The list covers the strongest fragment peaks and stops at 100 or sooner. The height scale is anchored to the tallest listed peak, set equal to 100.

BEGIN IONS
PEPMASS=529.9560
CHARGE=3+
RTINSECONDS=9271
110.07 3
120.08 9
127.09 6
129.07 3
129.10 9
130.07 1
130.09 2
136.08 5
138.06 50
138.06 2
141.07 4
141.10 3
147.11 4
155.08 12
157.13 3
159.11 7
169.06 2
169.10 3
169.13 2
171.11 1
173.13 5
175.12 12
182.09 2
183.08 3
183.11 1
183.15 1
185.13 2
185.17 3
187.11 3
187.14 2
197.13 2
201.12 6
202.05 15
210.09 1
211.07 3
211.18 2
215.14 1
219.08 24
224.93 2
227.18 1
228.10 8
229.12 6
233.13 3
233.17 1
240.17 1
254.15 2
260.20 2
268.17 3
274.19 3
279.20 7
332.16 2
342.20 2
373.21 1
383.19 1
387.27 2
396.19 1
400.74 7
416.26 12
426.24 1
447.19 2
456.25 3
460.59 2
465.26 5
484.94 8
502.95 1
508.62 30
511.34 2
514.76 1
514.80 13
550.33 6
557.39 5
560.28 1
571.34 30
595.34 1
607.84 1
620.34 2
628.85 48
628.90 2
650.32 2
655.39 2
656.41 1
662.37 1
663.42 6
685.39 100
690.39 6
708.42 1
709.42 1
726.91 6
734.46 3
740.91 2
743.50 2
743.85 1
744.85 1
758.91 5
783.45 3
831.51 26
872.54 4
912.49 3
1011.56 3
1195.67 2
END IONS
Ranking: {"AM(ox)LDIVEQDLLRR": 0.99}
Monoisotopic mass: 1586.8450 Da
Precursor mass error: +0.7 ppm
Share of listed intensity explained: 54%
Ion assignments: [(155.08, "b2-64"), (175.12, "y1"), (201.12, "internal-LD-28"), (219.08, "b2"), (227.18, "internal-LL"), (229.12, "internal-LD"), (268.17, "b3-64"), (279.20, "y4^2+"), (332.16, "b3"), (342.20, "internal-LDI"), (383.19, "b4-64"), (400.74, "y6^2+"), (447.19, "b4"), (456.25, "y7-18^2+"), (465.26, "y7^2+"), (508.62, "parent-64^3+"), (514.80, "y8^2+"), (557.39, "y4"), (560.28, "b5"), (571.34, "y9^2+"), (620.34, "y10-17^2+"), (628.85, "y10^2+"), (655.39, "y5-17"), (685.39, "y11^2+"), (726.91, "y12-64^2+"), (758.91, "y12^2+"), (783.45, "y6-17"), (912.49, "y7-17"), (1011.56, "y8-17")]

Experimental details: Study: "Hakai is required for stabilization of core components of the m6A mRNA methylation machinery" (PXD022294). Organism: Drosophila melanogaster. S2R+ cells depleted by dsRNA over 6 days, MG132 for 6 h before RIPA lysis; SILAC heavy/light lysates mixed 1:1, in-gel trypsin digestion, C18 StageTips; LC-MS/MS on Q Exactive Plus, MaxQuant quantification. Sample conditions: strain: S2R+; material: cells; genotype: control knockdown (lacZ dsRNA). The enzyme used for digestion was trypsin. Acquired on Q Exactive Plus with HCD.